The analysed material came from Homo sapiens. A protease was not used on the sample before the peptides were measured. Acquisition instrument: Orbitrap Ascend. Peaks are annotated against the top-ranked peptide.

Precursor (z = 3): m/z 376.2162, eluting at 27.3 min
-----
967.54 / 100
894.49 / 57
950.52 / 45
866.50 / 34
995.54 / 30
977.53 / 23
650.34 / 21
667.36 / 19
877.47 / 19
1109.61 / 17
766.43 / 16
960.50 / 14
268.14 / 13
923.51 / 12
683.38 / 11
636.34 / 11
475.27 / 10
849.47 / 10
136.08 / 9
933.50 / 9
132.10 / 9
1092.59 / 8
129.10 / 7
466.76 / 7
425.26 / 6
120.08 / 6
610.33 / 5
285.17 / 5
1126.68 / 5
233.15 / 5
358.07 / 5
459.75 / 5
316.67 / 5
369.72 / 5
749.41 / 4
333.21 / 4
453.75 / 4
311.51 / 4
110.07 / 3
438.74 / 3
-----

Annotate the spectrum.
132.10	y1
233.15	y2
285.17	b2
667.36	b5
766.43	b6
894.49	b7
995.54	b8
268.14	b2-NH3
650.34	b5-NH3
749.41	b6-NH3
877.47	b7-NH3
438.74	b7-H2O^2+
977.53	b8-H2O
866.50	a7
967.54	a8
610.33	PERVQ internal

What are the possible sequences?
{"QRPERVQTL": "firm, 99%"}